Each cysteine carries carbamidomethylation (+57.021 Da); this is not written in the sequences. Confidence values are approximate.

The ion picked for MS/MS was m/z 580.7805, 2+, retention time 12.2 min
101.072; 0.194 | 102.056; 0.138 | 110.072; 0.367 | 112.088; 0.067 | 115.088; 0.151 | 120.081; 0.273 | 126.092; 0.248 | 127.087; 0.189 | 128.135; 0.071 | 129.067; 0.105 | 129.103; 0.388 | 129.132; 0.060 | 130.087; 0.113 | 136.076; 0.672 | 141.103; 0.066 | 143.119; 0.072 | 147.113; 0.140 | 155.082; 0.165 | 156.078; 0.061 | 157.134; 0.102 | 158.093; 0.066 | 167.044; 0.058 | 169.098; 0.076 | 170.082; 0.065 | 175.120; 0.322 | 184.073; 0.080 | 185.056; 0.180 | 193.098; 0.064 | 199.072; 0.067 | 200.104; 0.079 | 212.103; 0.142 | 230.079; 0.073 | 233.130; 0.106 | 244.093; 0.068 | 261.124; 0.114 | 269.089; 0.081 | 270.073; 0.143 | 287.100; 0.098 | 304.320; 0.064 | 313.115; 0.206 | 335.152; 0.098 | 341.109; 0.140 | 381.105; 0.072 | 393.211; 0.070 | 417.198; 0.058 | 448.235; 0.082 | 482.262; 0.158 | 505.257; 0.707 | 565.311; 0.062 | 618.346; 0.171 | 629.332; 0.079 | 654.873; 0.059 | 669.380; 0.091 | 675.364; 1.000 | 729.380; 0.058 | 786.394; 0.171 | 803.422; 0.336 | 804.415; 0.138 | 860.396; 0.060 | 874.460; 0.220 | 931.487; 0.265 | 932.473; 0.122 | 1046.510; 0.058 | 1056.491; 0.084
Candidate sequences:
1) NNGAEGIGLCR (confidence 0.99)
Calculated mass: 1159.5404 Da | Error: +5.2 ppm | Cleavages seen: 9 of 10 | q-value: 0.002 | Observed mass: 1159.546 Da
Annotated peaks: 675.36 = y6, 505.26 = y4, 175.12 = y1, 618.35 = y5, 786.39 = y7-H2O, 102.06 = imm(E), 804.42 = y7, 932.47 = y9, 335.15 = y2, 448.24 = y3, 269.09 = b3-NH3, 112.09 = imm(R-NH3), 158.09 = y1-NH3, 1046.51 = y10

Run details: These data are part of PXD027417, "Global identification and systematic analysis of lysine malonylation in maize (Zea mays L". The sample was taken from Zea mays. Enzyme used for proteolysis: trypsin. Precursors were fragmented using HCD; instrument: Q Exactive Plus.